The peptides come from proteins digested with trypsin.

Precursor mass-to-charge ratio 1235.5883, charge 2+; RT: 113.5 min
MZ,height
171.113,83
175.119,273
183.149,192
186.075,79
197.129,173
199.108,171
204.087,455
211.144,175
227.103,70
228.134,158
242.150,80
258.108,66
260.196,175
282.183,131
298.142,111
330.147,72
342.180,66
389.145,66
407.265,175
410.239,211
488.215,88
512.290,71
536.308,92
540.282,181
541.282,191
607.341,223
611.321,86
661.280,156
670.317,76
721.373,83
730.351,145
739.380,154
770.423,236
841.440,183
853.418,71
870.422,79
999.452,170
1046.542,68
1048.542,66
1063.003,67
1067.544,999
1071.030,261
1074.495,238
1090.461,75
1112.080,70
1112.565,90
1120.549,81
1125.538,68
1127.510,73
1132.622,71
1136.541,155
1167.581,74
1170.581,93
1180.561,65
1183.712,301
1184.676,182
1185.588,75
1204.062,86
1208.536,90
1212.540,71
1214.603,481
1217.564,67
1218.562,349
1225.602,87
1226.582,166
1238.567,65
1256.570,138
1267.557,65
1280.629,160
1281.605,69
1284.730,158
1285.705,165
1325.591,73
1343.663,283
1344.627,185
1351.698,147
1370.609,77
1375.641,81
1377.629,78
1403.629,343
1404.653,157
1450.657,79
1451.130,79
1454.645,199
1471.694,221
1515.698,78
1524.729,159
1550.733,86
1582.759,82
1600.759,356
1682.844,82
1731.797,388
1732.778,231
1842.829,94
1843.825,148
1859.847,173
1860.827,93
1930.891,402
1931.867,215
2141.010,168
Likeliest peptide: TPMPIAQMEQEFPEAYAEFLK
Chance of being right: 0.99
Elemental formula: C113H168N24O34S2; Theoretical neutral mass: 2469.1596 Da; Error: +1.0 ppm; Cleavages seen: 16 of 20; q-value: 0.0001; Observed mass: 2469.162 Da; Order taken from the database: T1-P2, P4-I5, P13-E14, L20-K21
Marked peaks: 171.113 a2+ | 183.149 internal PI-CO | 199.108 b2+ | 211.144 internal PI | 227.103 internal PE | 258.108 internal EQ | 260.196 y2+ | 282.183 internal PIA | 298.142 internal PEA | 330.147 b3+ | 389.145 internal QME | 407.265 y3+ | 410.239 internal PIAQ | 512.290 a5+ | 536.308 y4+ | 540.282 b5+ | 541.282 internal PIAQM | 607.341 y5+ | 611.321 b6+ | 661.280 internal PEAYAE | 721.373 b7-H2O+ | 739.380 b7+ | 770.423 y6+ | 841.440 y7+ | 870.422 b8+ | 999.452 b9+ | 1067.544 y9+ | 1071.030 y18++ | 1127.510 b10+ | 1136.541 y19++ | 1214.603 y10+ | 1226.582 p-H2O++ | 1238.567 b11-H2O+ | 1256.570 b11+ | 1343.663 y11+ | 1375.641 a12+ | 1403.629 b12+ | 1471.694 y12+ | 1582.759 y13-H2O+ | 1600.759 y13+ | 1731.797 y14+ | 1842.829 y15-NH3+ | 1843.825 y15-NH3+ 13C | 1859.847 y15+ | 1930.891 y16+ | 2141.010 y18+